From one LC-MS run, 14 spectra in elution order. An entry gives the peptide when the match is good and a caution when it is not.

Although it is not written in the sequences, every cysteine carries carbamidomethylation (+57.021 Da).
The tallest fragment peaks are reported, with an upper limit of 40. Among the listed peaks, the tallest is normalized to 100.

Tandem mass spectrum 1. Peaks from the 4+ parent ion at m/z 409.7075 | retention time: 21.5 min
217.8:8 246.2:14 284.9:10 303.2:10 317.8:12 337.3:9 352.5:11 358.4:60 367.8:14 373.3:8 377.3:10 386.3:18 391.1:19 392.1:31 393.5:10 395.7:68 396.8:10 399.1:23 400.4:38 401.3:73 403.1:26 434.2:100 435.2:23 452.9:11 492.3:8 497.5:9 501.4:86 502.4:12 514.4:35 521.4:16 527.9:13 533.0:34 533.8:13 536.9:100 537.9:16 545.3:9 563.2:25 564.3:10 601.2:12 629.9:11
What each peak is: 246.2 is y2 +AR | 377.3 is y3 +M | 434.2 is y4 +G | 217.8 is y4++ | 563.2 is y5 +E | 501.4 is b9++ | 536.9 is b10++ +A | 358.4 is b10+++ | 401.3 is b11+++ +E | 629.9 is b12++ +G | 545.3 is y5-H2O | 435.2 is y4 M+1 | 564.3 is y5 M+1
Best hit: VHHGLLETNAEGMAR with an M+1 precursor
Probability: 90%
Molecular formula: C68H111N23O22S | Backbone bonds with an ion: 5 of 14 | Neutral mass: 1634.801 Da (M+1 peak) | Order taken from the database: V1-N9, A14-R15

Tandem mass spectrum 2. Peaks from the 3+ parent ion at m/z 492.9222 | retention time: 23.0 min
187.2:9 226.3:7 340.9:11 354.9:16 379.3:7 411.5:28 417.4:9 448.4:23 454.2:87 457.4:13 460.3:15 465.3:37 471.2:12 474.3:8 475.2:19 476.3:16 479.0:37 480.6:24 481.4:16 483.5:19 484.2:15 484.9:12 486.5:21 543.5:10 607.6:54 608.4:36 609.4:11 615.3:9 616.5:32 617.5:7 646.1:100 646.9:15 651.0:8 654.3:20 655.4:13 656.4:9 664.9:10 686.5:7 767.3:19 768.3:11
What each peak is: 654.3 is y5 | 767.3 is y6 +L | 616.5 is y10++ | 454.2 is y11+++ +K | 354.9 is b6++ | 484.9 is b8++ +LF | 664.9 is b11++ +CSL | 226.3 is b2-H2O | 411.5 is b7++ or y10+++ | 486.5 is parent-H2O+++ | 768.3 is y6 M+1
Best hit: DKQQAHLFCSLK with an M+2 precursor
Probability: 99%
Molecular formula: C64H103N19O19S | Backbone bonds with an ion: 6 of 11 | Neutral mass: 1475.745 Da (M+2 peak) | Order taken from the database: Q3-H6, C9-L11

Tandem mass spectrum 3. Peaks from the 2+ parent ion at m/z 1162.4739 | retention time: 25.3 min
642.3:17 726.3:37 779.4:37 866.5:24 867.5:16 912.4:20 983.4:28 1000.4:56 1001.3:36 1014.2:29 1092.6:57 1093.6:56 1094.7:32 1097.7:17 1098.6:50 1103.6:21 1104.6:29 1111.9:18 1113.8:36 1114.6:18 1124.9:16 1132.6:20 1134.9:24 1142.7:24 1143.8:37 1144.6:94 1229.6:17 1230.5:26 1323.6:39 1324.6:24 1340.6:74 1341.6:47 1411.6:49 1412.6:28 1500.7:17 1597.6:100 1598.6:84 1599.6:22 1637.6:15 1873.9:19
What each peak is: 1000.4 is y8 | 1340.6 is y12 | 1411.6 is y13 +A | 1597.6 is y15 +GE | 1014.2 is y20++ | 726.3 is b8 | 912.4 is b10 +GE | 983.4 is b11 +A | 1323.6 is b15 | 1873.9 is b20 | 1001.3 is y8 M+1 | 1324.6 is b15 M+1 | 1341.6 is y12 M+1 | 1412.6 is y13 M+1 | 1598.6 is y15 M+1
Best hit: KPAGEGADGEAPAGDFACGDCDR with an M+1 precursor
Probability: 90%
Molecular formula: C92H139N29O38S2 | Backbone bonds with an ion: 6 of 22 | Neutral mass: 2322.933 Da (M+1 peak) | Order taken from the database: K1-A3, G4-D8, G9-E10, P12-D15, F16-D20, C21-R23

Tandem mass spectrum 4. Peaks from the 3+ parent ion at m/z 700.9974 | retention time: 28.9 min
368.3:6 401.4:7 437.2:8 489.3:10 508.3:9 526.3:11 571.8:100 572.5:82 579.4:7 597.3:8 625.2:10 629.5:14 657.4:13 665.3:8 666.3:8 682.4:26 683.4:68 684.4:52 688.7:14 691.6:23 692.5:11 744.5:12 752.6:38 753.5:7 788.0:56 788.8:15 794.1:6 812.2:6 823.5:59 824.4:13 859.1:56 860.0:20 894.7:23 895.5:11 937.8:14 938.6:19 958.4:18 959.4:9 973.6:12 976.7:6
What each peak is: 571.8 is y11++ | 629.5 is y12++ +D | 752.6 is y14++ +DM | 788.0 is y15++ +A | 823.5 is y16++ +A | 859.1 is y17++ +A | 894.7 is y18++ +A | 937.8 is y19++ +S | 973.6 is y20++ +A | 526.3 is b7 | 597.3 is b8 +A | 958.4 is b11 +DMD | 437.2 is b6-H2O | 508.3 is b7-H2O | 579.4 is b8-H2O | 959.4 is b11 M+1
Best hit: GPASAAAADMDPPSTVASGDRR with an M+1 precursor
Probability: 90%
Molecular formula: C84H138N28O33S | Backbone bonds with an ion: 9 of 21 | Neutral mass: 2099.970 Da (M+1 peak) | Order taken from the database: G1-P2, D9-M10, P12-R22

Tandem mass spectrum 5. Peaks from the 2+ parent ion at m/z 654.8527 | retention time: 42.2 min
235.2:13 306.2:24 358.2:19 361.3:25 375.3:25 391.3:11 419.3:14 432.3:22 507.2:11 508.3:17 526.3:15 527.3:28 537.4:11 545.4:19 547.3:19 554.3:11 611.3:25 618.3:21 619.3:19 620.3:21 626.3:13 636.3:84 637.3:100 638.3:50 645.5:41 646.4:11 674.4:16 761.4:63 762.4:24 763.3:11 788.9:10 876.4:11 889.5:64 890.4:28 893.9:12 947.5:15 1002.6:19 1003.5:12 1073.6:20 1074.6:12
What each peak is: 361.3 is y3 +SVR | 432.3 is y4 +A | 545.4 is y5 +L | 674.4 is y6 +E | 761.4 is y7 +S | 889.5 is y8 +Q | 1002.6 is y9 +L | 1073.6 is y10 +A | 537.4 is y10++ | 235.2 is b2 +YA | 306.2 is b3 +A | 419.3 is b4 +L | 547.3 is b5 +Q | 876.4 is b8 +SEL | 947.5 is b9 +A | 391.3 is a4 | 645.5 is parent-H2O++ | 762.4 is y7 M+1 | 890.4 is y8 M+1 | 1003.5 is y9 M+1 | 1074.6 is y10 M+1
Best hit: YAALQSELASVR with an M+1 precursor
Probability: 99%
Molecular formula: C57H94N16O19 | Backbone bonds with an ion: 8 of 11 | Neutral mass: 1307.691 Da (M+1 peak) | Order taken from the database: Y1-A2, S10-R12

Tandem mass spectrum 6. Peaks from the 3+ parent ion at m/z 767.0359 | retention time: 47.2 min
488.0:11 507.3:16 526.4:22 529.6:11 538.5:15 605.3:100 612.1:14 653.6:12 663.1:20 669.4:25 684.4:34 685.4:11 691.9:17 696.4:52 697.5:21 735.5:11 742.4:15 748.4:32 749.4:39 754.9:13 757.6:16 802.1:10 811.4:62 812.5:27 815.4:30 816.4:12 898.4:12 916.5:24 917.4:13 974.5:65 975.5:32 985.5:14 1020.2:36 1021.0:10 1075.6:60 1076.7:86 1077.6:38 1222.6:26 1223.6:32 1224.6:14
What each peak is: 526.4 is y4 | 696.4 is y6 +GI | 811.4 is y7 +D | 974.5 is y8 +Y | 488.0 is y8++ | 1075.6 is y9 +T | 538.5 is y9++ | 1222.6 is y10 +F | 612.1 is y10++ | 691.9 is y11++ +C | 742.4 is y12++ +T | 684.4 is b6 | 815.4 is b7 +M | 916.5 is b8 +T | 1223.6 is b10 +CF | 663.1 is b11++ +T | 802.1 is b13++ +YD | 1020.2 is b17++ | 1076.7 is b18++ +I | 898.4 is b8-H2O | 735.5 is b12-H2O++ | 685.4 is b6 M+1 | 697.5 is y6 M+1 | 812.5 is y7 M+1 | 816.4 is b7 M+1 | 917.4 is b8 M+1 | 975.5 is y8 M+1 | 1224.6 is b10 M+1
Best hit: IRADVEMTCFTYDGIEHIK with an M+1 precursor
Probability: 99%
Molecular formula: C100H156N26O32S2 | Backbone bonds with an ion: 11 of 18 | Neutral mass: 2298.086 Da (M+1 peak) | Order taken from the database: I1-E6, G14-I15, E16-H17

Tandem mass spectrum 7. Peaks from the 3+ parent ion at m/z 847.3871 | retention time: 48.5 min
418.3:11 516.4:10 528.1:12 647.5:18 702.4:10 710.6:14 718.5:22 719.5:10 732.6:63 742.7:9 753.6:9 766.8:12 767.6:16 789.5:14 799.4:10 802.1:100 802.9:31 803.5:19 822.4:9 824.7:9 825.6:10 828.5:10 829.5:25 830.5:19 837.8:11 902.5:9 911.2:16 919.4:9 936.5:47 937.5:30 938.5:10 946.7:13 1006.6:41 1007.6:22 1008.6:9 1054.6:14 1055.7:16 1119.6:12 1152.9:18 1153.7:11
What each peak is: 516.4 is y4 | 647.5 is y5 +M | 718.5 is y6 +A | 789.5 is y7 +A | 1006.6 is y9 +CG | 1119.6 is y10 +L | 753.6 is y13++ +PCE | 802.1 is y14++ +P | 1152.9 is y21++ | 822.4 is b8 | 936.5 is b9 +N | 710.6 is b13++ | 766.8 is b14++ +L | 911.2 is b17++ +CGA | 946.7 is b18++ +A | 828.5 is y8-H2O | 829.5 is y8-NH3 | 919.4 is b9-NH3 | 719.5 is y6 M+1 | 937.5 is b9 M+1 | 1007.6 is y9 M+1
Best hit: AYGSAKEDNPPCELCGAAMELVR with an M+2 precursor
Probability: 90%
Molecular formula: C105H168N30O37S3 | Backbone bonds with an ion: 10 of 22 | Neutral mass: 2539.139 Da (M+2 peak) | Order taken from the database: A1-Y2, G3-D8, P11-E13, C15-G16, E20-R23

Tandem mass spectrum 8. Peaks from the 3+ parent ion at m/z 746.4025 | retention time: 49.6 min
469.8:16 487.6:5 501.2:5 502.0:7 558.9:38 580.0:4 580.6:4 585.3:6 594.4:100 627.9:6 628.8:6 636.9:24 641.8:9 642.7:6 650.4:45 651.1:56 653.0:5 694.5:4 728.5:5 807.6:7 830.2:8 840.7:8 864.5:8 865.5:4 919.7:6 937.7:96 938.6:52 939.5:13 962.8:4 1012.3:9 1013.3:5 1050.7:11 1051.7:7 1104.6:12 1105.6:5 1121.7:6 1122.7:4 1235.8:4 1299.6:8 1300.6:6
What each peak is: 840.7 is y7 | 937.7 is y8 +P | 1050.7 is y9 +L | 1121.7 is y10 +A | 1235.8 is y11 +N | 694.5 is b5 | 807.6 is b6 +L | 864.5 is b7 +G | 1299.6 is b11 | 650.4 is b11++ | 919.7 is y8-H2O | 1104.6 is y10-NH3 | 865.5 is b7 M+1 | 938.6 is y8 M+1 | 1051.7 is y9 M+1 | 1105.6 is y10-NH3 M+1 | 1122.7 is y10 M+1 | 1300.6 is b11 M+1
Best hit: CRDYVLGHNALPPLLEQLK with an M+1 precursor
Probability: 85%
Molecular formula: C100H162N28O28S | Backbone bonds with an ion: 8 of 18 | Neutral mass: 2236.186 Da (M+1 peak) | Order taken from the database: C1-V5, P13-K19

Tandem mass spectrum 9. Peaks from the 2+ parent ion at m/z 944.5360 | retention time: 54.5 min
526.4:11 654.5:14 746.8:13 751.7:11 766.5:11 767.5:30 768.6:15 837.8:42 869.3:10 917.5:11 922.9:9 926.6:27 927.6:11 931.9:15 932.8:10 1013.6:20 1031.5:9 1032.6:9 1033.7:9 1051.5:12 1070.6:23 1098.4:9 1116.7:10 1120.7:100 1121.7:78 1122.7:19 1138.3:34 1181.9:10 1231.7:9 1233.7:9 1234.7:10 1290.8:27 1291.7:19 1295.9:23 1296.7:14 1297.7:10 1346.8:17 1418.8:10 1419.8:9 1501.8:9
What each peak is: 766.5 is y6 | 837.8 is y7 +A | 1120.7 is y10 +PAD | 1233.7 is y11 +L | 1290.8 is y12 +G | 1418.8 is y13 +Q | 654.5 is b6 | 767.5 is b7 +L | 1032.6 is b10-H2O | 768.6 is b7 M+1 | 1291.7 is y12 M+1
Best hit: IEIIQGLPADATITIYR with an M+1 precursor
Probability: 90%
Molecular formula: C86H143N21O26 | Backbone bonds with an ion: 6 of 16 | Neutral mass: 1887.057 Da (M+1 peak) | Order taken from the database: I1-I4, P8-D10, T12-R17

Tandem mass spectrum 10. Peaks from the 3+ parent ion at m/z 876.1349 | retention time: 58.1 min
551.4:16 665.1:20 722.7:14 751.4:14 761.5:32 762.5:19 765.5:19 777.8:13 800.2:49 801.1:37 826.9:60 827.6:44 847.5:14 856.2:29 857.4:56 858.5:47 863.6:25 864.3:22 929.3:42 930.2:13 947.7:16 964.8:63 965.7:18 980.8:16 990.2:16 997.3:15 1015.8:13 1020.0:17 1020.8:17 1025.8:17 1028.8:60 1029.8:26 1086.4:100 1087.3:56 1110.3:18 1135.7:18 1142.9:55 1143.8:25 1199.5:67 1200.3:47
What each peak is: 765.5 is y7 | 665.1 is y11++ | 722.7 is y12++ +D | 929.3 is y16++ | 964.8 is y17++ +A | 1028.8 is y18++ +Q | 1086.4 is y19++ +D | 1142.9 is y20++ +L | 1199.5 is y21++ +L | 551.4 is b5-H2O | 751.4 is b7-NH3 | 990.2 is b17-H2O++ | 800.2 is y14++ or y21+++ | 1025.8 is b18-H2O++ or b9
Best hit: QVLLDQAEQGVDYWTIHAGVLLR with an M+2 precursor
Probability: 98%
Molecular formula: C119H186N32O35 | Backbone bonds with an ion: 9 of 22 | Neutral mass: 2625.383 Da (M+2 peak) | Order taken from the database: Q1-V2, E8-V11, Y13-I16, H17-R23

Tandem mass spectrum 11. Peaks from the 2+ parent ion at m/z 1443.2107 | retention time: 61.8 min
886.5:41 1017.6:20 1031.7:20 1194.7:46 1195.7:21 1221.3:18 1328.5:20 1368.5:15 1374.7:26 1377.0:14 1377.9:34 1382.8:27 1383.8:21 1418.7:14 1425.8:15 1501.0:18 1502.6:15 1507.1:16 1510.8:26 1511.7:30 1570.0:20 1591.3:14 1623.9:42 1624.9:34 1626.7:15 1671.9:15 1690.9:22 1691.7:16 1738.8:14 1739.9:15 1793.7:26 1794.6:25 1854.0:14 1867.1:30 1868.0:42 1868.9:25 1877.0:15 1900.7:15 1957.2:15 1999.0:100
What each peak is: 886.5 is y8 | 1017.6 is y9 +M | 1374.7 is y12 +IDE | 1690.9 is y15 +STQ | 1854.0 is y16 +Y | 1031.7 is b8 | 1194.7 is b9 +Y | 1382.8 is b11 +ST | 1510.8 is b12 +Q | 1623.9 is b13 +I | 1738.8 is b14 +D | 1868.0 is b15 +E | 1999.0 is b16 +M | 1195.7 is b9 M+1 | 1383.8 is b11 M+1 | 1511.7 is b12 M+1 | 1624.9 is b13 M+1 | 1691.7 is y15 M+1 | 1739.9 is b14 M+1 | 1868.9 is b15 M+1
Best hit: ILRDIEQYYSTQIDEMPMNVAELI with an M+1 precursor
Probability: 90%
Molecular formula: C127H202N30O42S2 | Backbone bonds with an ion: 8 of 23 | Neutral mass: 2884.407 Da (M+1 peak) | Order taken from the database: I1-Y8, S10-T11, P17-I24

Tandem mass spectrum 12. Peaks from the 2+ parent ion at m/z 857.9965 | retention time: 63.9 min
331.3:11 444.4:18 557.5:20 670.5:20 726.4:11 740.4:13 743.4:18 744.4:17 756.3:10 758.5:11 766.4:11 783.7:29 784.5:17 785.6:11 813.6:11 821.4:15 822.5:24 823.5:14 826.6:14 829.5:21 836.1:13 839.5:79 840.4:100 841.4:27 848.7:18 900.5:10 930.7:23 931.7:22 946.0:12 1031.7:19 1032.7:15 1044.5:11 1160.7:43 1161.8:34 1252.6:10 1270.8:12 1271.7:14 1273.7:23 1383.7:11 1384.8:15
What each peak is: 331.3 is y3 +ALK | 444.4 is y4 +L | 557.5 is y5 +L | 670.5 is y6 +L | 783.7 is y7 +L | 930.7 is y8 +F | 1031.7 is y9 +T | 1160.7 is y10 +E | 1044.5 is b9 | 1270.8 is b11 +LL | 1383.7 is b12 +L | 766.4 is b7-H2O | 848.7 is parent-H2O++ | 784.5 is y7 M+1 | 1032.7 is y9 M+1 | 1161.8 is y10 M+1
Best hit: GFYSVETFLLLLALK with an M+1 precursor
Probability: 99%
Molecular formula: C85H132N16O21 | Backbone bonds with an ion: 8 of 14 | Neutral mass: 1713.978 Da (M+1 peak) | Order taken from the database: G1-V5, A13-K15

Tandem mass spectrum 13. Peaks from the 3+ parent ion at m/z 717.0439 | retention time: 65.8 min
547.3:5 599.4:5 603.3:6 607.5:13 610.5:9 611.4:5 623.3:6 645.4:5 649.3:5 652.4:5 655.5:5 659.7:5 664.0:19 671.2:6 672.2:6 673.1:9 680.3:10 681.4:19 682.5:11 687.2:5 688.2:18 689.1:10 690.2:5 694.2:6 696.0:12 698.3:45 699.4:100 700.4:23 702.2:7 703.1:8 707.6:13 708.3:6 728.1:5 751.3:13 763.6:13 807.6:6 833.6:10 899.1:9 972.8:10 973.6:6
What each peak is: 623.3 is y6 | 694.2 is y7 +A | 751.3 is y8 +G | 607.5 is b11++ | 664.0 is b12++ +I | 699.4 is b13++ +A | 763.6 is b15++ +GA | 899.1 is b18++ +SAL | 972.8 is b19++ +M[Oxidation] | 833.6 is b17-H2O++
Best hit: QATITTELIEIIAGASALM[Oxidation]DA with an M+1 precursor
Probability: 60%
Neutral mass: 2148.110 Da (M+1 peak)

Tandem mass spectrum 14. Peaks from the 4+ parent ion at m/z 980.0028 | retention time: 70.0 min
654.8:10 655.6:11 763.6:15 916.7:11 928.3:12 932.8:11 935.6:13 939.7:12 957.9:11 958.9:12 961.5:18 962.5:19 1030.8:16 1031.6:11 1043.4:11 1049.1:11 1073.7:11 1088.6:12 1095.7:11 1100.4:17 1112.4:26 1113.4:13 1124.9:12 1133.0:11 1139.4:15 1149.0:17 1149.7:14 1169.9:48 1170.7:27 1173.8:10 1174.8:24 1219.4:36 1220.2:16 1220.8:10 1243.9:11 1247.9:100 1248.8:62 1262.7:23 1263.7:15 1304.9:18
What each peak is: 916.7 is y16++ | 1030.8 is y18++ +ID | 1112.4 is y19++ +Y | 1169.9 is y20++ +D | 1219.4 is y21++ +V | 1247.9 is y22++ +G | 654.8 is b12++
Best hit: IGHFVEAQILEALGVDYIDESEVLTPADEIHHINK with an M+2 precursor
Probability: 85%
Close rivals: IGHFVEAQILEALGVDYIDESEVLTPADEIHHIN[Deamidated]K with an M+1 precursor (confidence 5%)
Either deamidation, or the instrument picked a heavier isotope.
Molecular formula: C176H272N44O57 | Backbone bonds with an ion: 7 of 34 | Neutral mass: 3915.982 Da (M+2 peak) | Order taken from the database: I1-A12, I18-D19, E20-K35

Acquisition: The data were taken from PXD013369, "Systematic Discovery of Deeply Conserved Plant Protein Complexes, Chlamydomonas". The sample was obtained from Chlamydomonas reinhardtii. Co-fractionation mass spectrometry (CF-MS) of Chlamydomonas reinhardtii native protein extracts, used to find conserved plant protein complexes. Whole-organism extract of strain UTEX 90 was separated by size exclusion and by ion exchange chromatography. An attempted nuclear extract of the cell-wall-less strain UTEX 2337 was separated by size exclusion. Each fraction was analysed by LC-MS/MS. Conditions of this sample: run type: fraction series; material: whole cells; fraction: 50. The sample was digested using trypsin. Fragmentation used: CID. Expect fragment mass errors of up to 0.5 m/z.